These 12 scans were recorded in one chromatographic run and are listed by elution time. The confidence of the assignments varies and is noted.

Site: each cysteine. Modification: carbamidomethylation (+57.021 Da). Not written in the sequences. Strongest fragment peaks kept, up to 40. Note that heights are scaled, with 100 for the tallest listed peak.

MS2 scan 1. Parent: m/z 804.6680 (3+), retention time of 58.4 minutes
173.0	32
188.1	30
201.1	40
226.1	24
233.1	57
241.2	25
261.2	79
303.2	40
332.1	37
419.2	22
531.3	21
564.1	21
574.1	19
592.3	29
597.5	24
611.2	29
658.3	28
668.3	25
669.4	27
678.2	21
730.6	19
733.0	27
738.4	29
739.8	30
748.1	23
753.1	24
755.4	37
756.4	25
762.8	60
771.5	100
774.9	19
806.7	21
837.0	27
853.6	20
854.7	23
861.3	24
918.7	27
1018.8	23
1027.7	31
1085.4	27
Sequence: MEAEENPS[+79.9663]ETETNDSHLDRK [85%]; MEAEENPSET[+79.9663]ETNDSHLDRK [5%]
Fragment matches for the leading candidate:
173.0	32	?
188.1	30	?
201.1	40	?
226.1	24	?
233.1	57	a(2)
241.2	25	?
261.2	79	b(2)
303.2	40	y(2)
332.1	37	b(3)
419.2	22	?
531.3	21	y(4)
564.1	21	?
574.1	19	?
592.3	29	?
597.5	24	?
611.2	29	?
658.3	28	y(11) 2+
668.3	25	y(5)
669.4	27	?
678.2	21	?
730.6	19	?
733.0	27	?
738.4	29	y(6)-NH3
739.8	30	?
748.1	23	?
753.1	24	?
755.4	37	y(6)
756.4	25	?
762.8	60	b(13)-H2O 2+
771.5	100	?
774.9	19	?
806.7	21	y(13) 2+
837.0	27	?
853.6	20	?
854.7	23	y(14) 2+
861.3	24	?
918.7	27	?
1018.8	23	?
1027.7	31	y(18)-H3PO4 2+
1085.4	27	y(9)

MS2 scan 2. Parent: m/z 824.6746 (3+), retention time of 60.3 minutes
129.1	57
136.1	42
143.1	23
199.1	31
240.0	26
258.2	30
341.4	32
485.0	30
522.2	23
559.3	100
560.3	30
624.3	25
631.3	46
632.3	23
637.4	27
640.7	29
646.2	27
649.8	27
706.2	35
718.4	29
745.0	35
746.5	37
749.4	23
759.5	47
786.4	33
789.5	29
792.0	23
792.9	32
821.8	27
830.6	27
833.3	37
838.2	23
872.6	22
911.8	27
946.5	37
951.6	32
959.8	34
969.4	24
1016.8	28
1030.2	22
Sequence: AADT[+79.9663]PETS[+79.9663]DAVHTEQKPEEEK [30%]; AADT[+79.9663]PET[+79.9663]SDAVHTEQKPEEEK [25%]; AADT[+79.9663]PETSDAVHT[+79.9663]EQKPEEEK [10%]; AADTPET[+79.9663]S[+79.9663]DAVHTEQKPEEEK [10%]
Fragment matches for the leading candidate:
129.1	57	y(1)-H2O
136.1	42	?
143.1	23	b(2)
199.1	31	?
240.0	26	b(3)-H2O
258.2	30	b(3)
341.4	32	?
485.0	30	?
522.2	23	?
559.3	100	y(9) 2+
560.3	30	?
624.3	25	?
631.3	46	y(5)
632.3	23	y(5) isotope
637.4	27	a(6)
640.7	29	?
646.2	27	?
649.8	27	?
706.2	35	?
718.4	29	?
745.0	35	?
746.5	37	?
749.4	23	?
759.5	47	y(6)
786.4	33	?
789.5	29	?
792.0	23	?
792.9	32	?
821.8	27	?
830.6	27	?
833.3	37	?
838.2	23	?
872.6	22	b(16)-H3PO4 2+
911.8	27	?
946.5	37	?
951.6	32	?
959.8	34	?
969.4	24	y(16) 2+
1016.8	28	y(8)
1030.2	22	?

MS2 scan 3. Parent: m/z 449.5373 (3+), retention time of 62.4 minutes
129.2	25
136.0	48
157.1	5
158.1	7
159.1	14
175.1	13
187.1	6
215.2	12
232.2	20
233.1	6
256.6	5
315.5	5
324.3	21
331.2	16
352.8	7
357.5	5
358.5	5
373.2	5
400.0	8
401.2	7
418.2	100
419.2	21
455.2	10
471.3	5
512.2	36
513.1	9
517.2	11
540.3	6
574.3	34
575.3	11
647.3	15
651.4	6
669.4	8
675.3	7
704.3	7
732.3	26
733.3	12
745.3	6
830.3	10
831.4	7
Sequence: NRDS[+79.9663]GYGVSVGR [99%]
Fragment matches:
129.2	25	?
136.0	48	Y immonium
157.1	5	y(1)-H2O
158.1	7	y(1)-NH3
159.1	14	?
175.1	13	y(1)
187.1	6	?
215.2	12	?
232.2	20	y(2)
233.1	6	?
256.6	5	b(5)-H3PO4 2+
315.5	5	?
324.3	21	?
331.2	16	y(3)
352.8	7	?
357.5	5	?
358.5	5	?
373.2	5	?
400.0	8	?
401.2	7	?
418.2	100	y(4)
419.2	21	y(4) isotope
455.2	10	b(4)-H3PO4
471.3	5	?
512.2	36	b(5)-H3PO4
513.1	9	b(5)-H3PO4 isotope
517.2	11	y(5)
540.3	6	?
574.3	34	y(6)
575.3	11	y(6) isotope
647.3	15	?
651.4	6	?
669.4	8	?
675.3	7	b(6)-H3PO4
704.3	7	?
732.3	26	b(7)-H3PO4
733.3	12	b(7)-H3PO4 isotope
745.3	6	?
830.3	10	b(7)
831.4	7	?

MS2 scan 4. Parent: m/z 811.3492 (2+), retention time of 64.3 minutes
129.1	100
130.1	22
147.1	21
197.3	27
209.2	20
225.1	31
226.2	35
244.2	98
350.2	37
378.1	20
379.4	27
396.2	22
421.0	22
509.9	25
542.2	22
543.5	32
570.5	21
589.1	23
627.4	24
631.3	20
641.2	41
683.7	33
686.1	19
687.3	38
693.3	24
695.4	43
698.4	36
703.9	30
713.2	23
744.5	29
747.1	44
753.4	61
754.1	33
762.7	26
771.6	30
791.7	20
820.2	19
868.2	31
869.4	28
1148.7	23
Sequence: KIEGGS[+79.9663]TDIEST[+79.9663]PK [50%]; KIEGGST[+79.9663]DIEST[+79.9663]PK [20%]; KIEGGS[+79.9663]TDIES[+79.9663]TPK [15%]; KIEGGST[+79.9663]DIES[+79.9663]TPK [5%]
Fragment matches for the leading candidate:
129.1	100	y(1)-H2O
130.1	22	?
147.1	21	y(1)
197.3	27	?
209.2	20	?
225.1	31	b(2)-NH3
226.2	35	y(2)-H2O
244.2	98	y(2)
350.2	37	?
378.1	20	?
379.4	27	?
396.2	22	?
421.0	22	?
509.9	25	?
542.2	22	?
543.5	32	?
570.5	21	?
589.1	23	?
627.4	24	?
631.3	20	?
641.2	41	y(5)
683.7	33	?
686.1	19	?
687.3	38	?
693.3	24	?
695.4	43	?
698.4	36	y(13)-H3PO4 2+
703.9	30	?
713.2	23	?
744.5	29	?
747.1	44	y(13) 2+
753.4	61	b(7)
754.1	33	y(6)
762.7	26	parent-H3PO4 2+
771.6	30	?
791.7	20	?
820.2	19	?
868.2	31	b(8)
869.4	28	?
1148.7	23	?

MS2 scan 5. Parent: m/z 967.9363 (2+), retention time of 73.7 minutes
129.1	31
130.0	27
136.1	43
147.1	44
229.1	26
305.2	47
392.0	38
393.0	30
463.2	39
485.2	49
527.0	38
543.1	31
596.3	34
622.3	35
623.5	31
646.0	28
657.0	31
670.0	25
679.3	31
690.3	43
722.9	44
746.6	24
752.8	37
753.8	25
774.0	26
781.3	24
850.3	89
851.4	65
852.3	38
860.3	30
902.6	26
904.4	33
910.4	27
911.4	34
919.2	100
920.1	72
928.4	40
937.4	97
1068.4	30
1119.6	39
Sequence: RVNDSYDSPLSGT[+79.9663]ASTGK [50%]; RVNDSYDSPLS[+79.9663]GTASTGK [40%]
Fragment matches for the leading candidate:
129.1	31	a(1)
130.0	27	?
136.1	43	Y immonium
147.1	44	y(1)
229.1	26	?
305.2	47	y(3)
392.0	38	?
393.0	30	?
463.2	39	y(5)
485.2	49	b(4)
527.0	38	?
543.1	31	?
596.3	34	?
622.3	35	?
623.5	31	?
646.0	28	?
657.0	31	?
670.0	25	?
679.3	31	?
690.3	43	y(8)-H3PO4
722.9	44	?
746.6	24	?
752.8	37	?
753.8	25	?
774.0	26	?
781.3	24	?
850.3	89	b(7)
851.4	65	?
852.3	38	?
860.3	30	?
902.6	26	?
904.4	33	?
910.4	27	?
911.4	34	?
919.2	100	parent-H3PO4 2+
920.1	72	?
928.4	40	?
937.4	97	b(8)
1068.4	30	?
1119.6	39	?

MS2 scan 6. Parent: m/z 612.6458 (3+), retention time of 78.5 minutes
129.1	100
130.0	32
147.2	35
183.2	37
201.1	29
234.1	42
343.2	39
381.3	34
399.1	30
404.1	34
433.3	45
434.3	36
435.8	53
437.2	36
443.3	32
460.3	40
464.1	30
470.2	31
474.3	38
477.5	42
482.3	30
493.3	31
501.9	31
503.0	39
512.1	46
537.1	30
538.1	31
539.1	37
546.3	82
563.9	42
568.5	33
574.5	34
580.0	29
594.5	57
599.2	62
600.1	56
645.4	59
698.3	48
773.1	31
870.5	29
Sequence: NFHAEVST[+79.9663]PQVLSAKK [85%]; NFHAEVS[+79.9663]TPQVLSAKK [15%]
Fragment matches for the leading candidate:
129.1	100	y(1)-H2O
130.0	32	?
147.2	35	y(1)
183.2	37	?
201.1	29	?
234.1	42	a(2)
343.2	39	?
381.3	34	?
399.1	30	b(3)
404.1	34	?
433.3	45	y(4)
434.3	36	?
435.8	53	y(8) 2+
437.2	36	?
443.3	32	?
460.3	40	?
464.1	30	?
470.2	31	b(4)
474.3	38	?
477.5	42	?
482.3	30	?
493.3	31	?
501.9	31	?
503.0	39	?
512.1	46	?
537.1	30	?
538.1	31	?
539.1	37	?
546.3	82	y(5)
563.9	42	?
568.5	33	?
574.5	34	?
580.0	29	parent-H3PO4 3+
594.5	57	?
599.2	62	b(5)
600.1	56	?
645.4	59	y(6)
698.3	48	b(6)
773.1	31	?
870.5	29	y(8)

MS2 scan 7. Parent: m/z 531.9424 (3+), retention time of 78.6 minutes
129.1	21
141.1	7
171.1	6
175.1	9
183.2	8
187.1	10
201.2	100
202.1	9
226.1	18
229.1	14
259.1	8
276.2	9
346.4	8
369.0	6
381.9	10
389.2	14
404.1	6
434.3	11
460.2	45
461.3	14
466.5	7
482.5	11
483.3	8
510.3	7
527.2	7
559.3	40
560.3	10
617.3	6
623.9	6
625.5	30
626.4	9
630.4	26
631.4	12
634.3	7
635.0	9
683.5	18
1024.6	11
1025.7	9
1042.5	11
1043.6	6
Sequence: DLPKSS[+79.9663]QQAVAITR [70%]; DLPKS[+79.9663]SQQAVAITR [25%]
Fragment matches for the leading candidate:
129.1	21	?
141.1	7	?
171.1	6	?
175.1	9	y(1)
183.2	8	?
187.1	10	?
201.2	100	a(2)
202.1	9	?
226.1	18	?
229.1	14	b(2)
259.1	8	y(2)-NH3
276.2	9	y(2)
346.4	8	?
369.0	6	?
381.9	10	?
389.2	14	y(3)
404.1	6	?
434.3	11	?
460.2	45	y(4)
461.3	14	y(4) isotope
466.5	7	?
482.5	11	?
483.3	8	?
510.3	7	?
527.2	7	y(9) 2+
559.3	40	y(5)
560.3	10	y(5) isotope
617.3	6	?
623.9	6	?
625.5	30	?
626.4	9	?
630.4	26	y(6)
631.4	12	y(6) isotope
634.3	7	y(12)-H3PO4 2+
635.0	9	y(11) 2+
683.5	18	y(12) 2+
1024.6	11	?
1025.7	9	?
1042.5	11	y(10)-H3PO4
1043.6	6	y(10)-H3PO4 isotope

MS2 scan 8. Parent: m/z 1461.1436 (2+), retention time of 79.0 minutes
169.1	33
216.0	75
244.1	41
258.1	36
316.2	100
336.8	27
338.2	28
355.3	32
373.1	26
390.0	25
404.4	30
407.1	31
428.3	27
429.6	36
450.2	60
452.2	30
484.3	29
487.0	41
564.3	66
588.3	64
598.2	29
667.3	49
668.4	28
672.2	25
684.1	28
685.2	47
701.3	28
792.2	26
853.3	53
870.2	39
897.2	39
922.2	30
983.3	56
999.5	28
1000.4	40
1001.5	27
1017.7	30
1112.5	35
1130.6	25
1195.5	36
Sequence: SQDQENPAFLPGTNNNSNSNNNSSNEK [90%]
Fragment matches:
169.1	33	?
216.0	75	b(2)
244.1	41	?
258.1	36	?
316.2	100	?
336.8	27	?
338.2	28	?
355.3	32	?
373.1	26	y(3)-NH3
390.0	25	y(3)
404.4	30	?
407.1	31	?
428.3	27	?
429.6	36	?
450.2	60	?
452.2	30	?
484.3	29	?
487.0	41	?
564.3	66	y(5)
588.3	64	b(5)
598.2	29	?
667.3	49	?
668.4	28	?
672.2	25	?
684.1	28	b(6)-H2O
685.2	47	?
701.3	28	?
792.2	26	y(7)
853.3	53	b(8)-NH3
870.2	39	b(8)
897.2	39	?
922.2	30	?
983.3	56	?
999.5	28	b(9)-H2O
1000.4	40	b(9)-NH3
1001.5	27	b(9)-NH3 isotope
1017.7	30	b(9) or y(19)-H2O 2+
1112.5	35	b(10)-H2O
1130.6	25	b(10)
1195.5	36	?

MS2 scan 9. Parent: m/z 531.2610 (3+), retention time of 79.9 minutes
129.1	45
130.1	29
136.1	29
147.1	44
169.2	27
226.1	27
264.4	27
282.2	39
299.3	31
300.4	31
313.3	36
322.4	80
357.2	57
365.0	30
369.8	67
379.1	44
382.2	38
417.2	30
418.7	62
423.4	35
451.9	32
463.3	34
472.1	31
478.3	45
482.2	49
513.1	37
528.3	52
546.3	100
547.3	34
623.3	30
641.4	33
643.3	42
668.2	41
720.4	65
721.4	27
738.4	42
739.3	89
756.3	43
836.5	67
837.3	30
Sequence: SGHYTPIPAGSS[+79.9663]PLK [90%]; SGHYTPIPAGS[+79.9663]SPLK [10%]
Fragment matches for the leading candidate:
129.1	45	y(1)-H2O
130.1	29	?
136.1	29	Y immonium
147.1	44	y(1)
169.2	27	?
226.1	27	?
264.4	27	?
282.2	39	b(3)
299.3	31	?
300.4	31	?
313.3	36	?
322.4	80	b(6) 2+
357.2	57	y(3)
365.0	30	?
369.8	67	?
379.1	44	?
382.2	38	?
417.2	30	?
418.7	62	y(8) 2+
423.4	35	?
451.9	32	?
463.3	34	?
472.1	31	?
478.3	45	?
482.2	49	?
513.1	37	?
528.3	52	b(5)-H2O
546.3	100	b(5)
547.3	34	b(5) isotope
623.3	30	?
641.4	33	?
643.3	42	b(6)
668.2	41	y(6)
720.4	65	?
721.4	27	?
738.4	42	?
739.3	89	y(7)
756.3	43	b(7)
836.5	67	y(8)
837.3	30	y(8) isotope

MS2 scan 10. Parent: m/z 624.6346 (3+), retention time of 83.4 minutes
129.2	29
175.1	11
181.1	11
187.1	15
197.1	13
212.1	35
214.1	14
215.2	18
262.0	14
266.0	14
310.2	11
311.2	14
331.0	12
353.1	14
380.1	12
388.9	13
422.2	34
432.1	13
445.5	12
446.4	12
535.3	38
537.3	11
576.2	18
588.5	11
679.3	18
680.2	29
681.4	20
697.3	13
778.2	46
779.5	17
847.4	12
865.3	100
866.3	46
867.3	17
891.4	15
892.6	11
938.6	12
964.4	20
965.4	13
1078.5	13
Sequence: QLKPTEPNVSY[+79.9663]ICSR [99%]
Fragment matches:
129.2	29	?
175.1	11	y(1)
181.1	11	?
187.1	15	?
197.1	13	?
212.1	35	y(3) 2+
214.1	14	a(2)
215.2	18	?
262.0	14	y(2)
266.0	14	?
310.2	11	?
311.2	14	?
331.0	12	?
353.1	14	b(3)-NH3
380.1	12	?
388.9	13	b(7)-H2O 2+
422.2	34	y(3)
432.1	13	?
445.5	12	?
446.4	12	?
535.3	38	y(4)
537.3	11	?
576.2	18	?
588.5	11	y(9) 2+
679.3	18	b(6)-H2O
680.2	29	b(6)-NH3
681.4	20	?
697.3	13	b(6)
778.2	46	y(5)
779.5	17	?
847.4	12	y(6)-H2O
865.3	100	y(6)
866.3	46	y(6) isotope
867.3	17	?
891.4	15	?
892.6	11	?
938.6	12	?
964.4	20	y(7)
965.4	13	y(7) isotope
1078.5	13	y(8)

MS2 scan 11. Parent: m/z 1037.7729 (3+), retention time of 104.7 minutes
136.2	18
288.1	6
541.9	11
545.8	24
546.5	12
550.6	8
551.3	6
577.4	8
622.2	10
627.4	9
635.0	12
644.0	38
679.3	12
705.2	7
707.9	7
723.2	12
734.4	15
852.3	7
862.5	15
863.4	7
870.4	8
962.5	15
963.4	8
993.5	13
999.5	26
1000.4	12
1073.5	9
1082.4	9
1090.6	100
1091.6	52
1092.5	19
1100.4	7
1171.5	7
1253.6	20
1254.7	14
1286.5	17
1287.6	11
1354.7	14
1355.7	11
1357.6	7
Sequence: [+42.0106]-S[+79.9663]DEEHTFETADAGSSATYPMQCSALRK [75%]; [+42.0106]-SDEEHT[+79.9663]FETADAGSSATYPMQCSALRK [20%]
Fragment matches for the leading candidate:
136.2	18	Y immonium
288.1	6	y(5) 2+
541.9	11	?
545.8	24	y(9) 2+
546.5	12	?
550.6	8	b(9)-H3PO4 2+
551.3	6	?
577.4	8	?
622.2	10	b(5)-H3PO4
627.4	9	y(10) 2+
635.0	12	?
644.0	38	b(11)-H3PO4 2+
679.3	12	b(12)-H3PO4 2+
705.2	7	?
707.9	7	b(13)-H3PO4 2+
723.2	12	b(6)-H3PO4
734.4	15	y(6)
852.3	7	?
862.5	15	y(7)
863.4	7	y(7) isotope
870.4	8	b(7)-H3PO4 or b(16)-H2O 2+
962.5	15	b(18)-H3PO4 2+
963.4	8	?
993.5	13	y(8)
999.5	26	?
1000.4	12	?
1073.5	9	y(9)-NH3
1082.4	9	?
1090.6	100	y(9)
1091.6	52	y(9) isotope
1092.5	19	?
1100.4	7	b(9)-H3PO4
1171.5	7	b(10)-H3PO4
1253.6	20	y(10)
1254.7	14	y(10) isotope
1286.5	17	b(11)-H3PO4
1287.6	11	b(11)-H3PO4 isotope
1354.7	14	y(11)
1355.7	11	y(11) isotope
1357.6	7	b(12)-H3PO4

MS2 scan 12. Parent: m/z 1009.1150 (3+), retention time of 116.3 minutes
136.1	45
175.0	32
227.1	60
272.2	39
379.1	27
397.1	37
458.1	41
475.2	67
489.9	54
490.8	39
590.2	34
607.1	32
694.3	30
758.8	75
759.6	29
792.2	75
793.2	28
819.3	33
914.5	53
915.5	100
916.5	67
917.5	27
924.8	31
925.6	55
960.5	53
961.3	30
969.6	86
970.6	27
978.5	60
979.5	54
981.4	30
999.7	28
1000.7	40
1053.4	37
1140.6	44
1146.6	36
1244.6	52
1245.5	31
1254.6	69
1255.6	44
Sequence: AASHS[+79.9663]EEPLELPESTINSSFNDDSVNR [45%]; AAS[+79.9663]HSEEPLELPESTINSSFNDDSVNR [40%]
Fragment matches for the leading candidate:
136.1	45	?
175.0	32	y(1)
227.1	60	?
272.2	39	?
379.1	27	?
397.1	37	?
458.1	41	?
475.2	67	y(4)
489.9	54	?
490.8	39	?
590.2	34	y(5)
607.1	32	?
694.3	30	b(7)-H3PO4
758.8	75	?
759.6	29	?
792.2	75	b(7)
793.2	28	b(7) isotope
819.3	33	y(7)
914.5	53	?
915.5	100	?
916.5	67	?
917.5	27	?
924.8	31	?
925.6	55	?
960.5	53	?
961.3	30	?
969.6	86	?
970.6	27	?
978.5	60	?
979.5	54	?
981.4	30	b(19)-H3PO4 2+
999.7	28	?
1000.7	40	?
1053.4	37	y(9)
1140.6	44	y(10)
1146.6	36	b(11)-H3PO4
1244.6	52	b(11)
1245.5	31	b(11) isotope
1254.6	69	y(11)
1255.6	44	y(11) isotope

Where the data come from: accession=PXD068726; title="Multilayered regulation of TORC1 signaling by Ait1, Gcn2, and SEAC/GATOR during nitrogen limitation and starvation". Material from Saccharomyces cerevisiae was analysed. Proteins were digested with trypsin. Analysis was carried out on Orbitrap Fusion Lumos. Fragment tolerance: 0.5 m/z.